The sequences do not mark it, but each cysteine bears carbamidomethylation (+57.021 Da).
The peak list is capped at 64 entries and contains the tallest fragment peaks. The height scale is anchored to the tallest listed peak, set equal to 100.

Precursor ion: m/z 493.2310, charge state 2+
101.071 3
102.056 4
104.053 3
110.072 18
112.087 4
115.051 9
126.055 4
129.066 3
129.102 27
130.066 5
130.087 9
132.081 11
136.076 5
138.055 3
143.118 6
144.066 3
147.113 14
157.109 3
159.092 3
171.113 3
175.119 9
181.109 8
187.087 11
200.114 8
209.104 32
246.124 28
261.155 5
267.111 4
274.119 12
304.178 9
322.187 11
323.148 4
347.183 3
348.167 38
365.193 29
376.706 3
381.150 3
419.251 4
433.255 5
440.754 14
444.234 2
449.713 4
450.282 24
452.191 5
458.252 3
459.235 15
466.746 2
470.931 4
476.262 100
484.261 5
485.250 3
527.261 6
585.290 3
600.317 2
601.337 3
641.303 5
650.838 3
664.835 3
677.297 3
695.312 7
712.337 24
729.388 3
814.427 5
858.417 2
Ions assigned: 102.056 is imm E, 110.072 is imm H, 129.102 is y1-H2O+, 130.087 is y1-NH3+, 147.113 is y1+, 159.092 is imm W, 246.124 is a2+, 261.155 is y2+, 274.119 is b2+, 323.148 is int. ANH, 381.150 is int. NHE, 449.713 is y7++, 452.191 is int. ANHE, 527.261 is y4+, 641.303 is y5+, 695.312 is y6-NH3+, 712.337 is y6+
Peptide: SWANHENK
Chance of being right: 99%
Runners-up: nothing close
Formula: C42H60N14O14; Mass error: +6.2 ppm; Matched intensity: 29%; Cleavages seen: 6 of 7; Protein match: Ubiquitin-conjugating enzyme E2 variant 3 (UEVLD, Q8IX04); Residues the ladder does not order: H5-E6

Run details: The origin of the sample is Homo sapiens. Experimental condition: material: cell line; strain: KURAMOCHI. The proteins were cleaved with trypsin. Fragmentation = HCD.